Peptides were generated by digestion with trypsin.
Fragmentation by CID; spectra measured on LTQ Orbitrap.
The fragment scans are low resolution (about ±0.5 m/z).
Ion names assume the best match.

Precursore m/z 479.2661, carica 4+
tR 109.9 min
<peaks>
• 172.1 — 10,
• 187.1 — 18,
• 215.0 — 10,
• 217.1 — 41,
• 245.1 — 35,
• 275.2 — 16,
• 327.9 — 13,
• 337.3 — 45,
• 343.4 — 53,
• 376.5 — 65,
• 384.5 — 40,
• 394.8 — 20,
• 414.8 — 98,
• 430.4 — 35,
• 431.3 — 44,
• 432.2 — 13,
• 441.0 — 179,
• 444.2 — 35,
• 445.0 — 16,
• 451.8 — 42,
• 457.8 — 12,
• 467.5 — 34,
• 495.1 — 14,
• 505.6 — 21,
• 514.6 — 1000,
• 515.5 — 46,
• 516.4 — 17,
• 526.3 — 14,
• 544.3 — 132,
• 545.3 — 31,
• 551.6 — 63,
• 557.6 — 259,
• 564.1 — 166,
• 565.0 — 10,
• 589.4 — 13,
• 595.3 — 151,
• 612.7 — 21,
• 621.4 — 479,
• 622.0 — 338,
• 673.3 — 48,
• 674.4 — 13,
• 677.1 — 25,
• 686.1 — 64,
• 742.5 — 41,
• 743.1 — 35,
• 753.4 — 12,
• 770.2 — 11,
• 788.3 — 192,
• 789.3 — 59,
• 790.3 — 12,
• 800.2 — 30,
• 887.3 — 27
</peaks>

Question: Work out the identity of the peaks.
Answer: 441.0 y7^2 | 514.6 y8^2 | 564.1 y9^2 | 621.4 y10^2 | 414.8 y10^3 | 742.5 y12^2 | 557.6 y14^3 | 595.3 y15^3 | 245.1 b2 | 431.3 b4 | 544.3 b5 | 673.3 b6 | 788.3 b7 | 887.3 b8 | 444.2 b8^2 | 217.1 a2 | 432.2 b4+i | 545.3 b5+i | 674.4 b6+i | 789.3 b7+i

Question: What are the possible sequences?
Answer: MIADLEDVFILLHEKK
Probability correct: 99%

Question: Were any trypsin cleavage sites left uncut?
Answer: The chain stayed uncut after K15, which makes 1.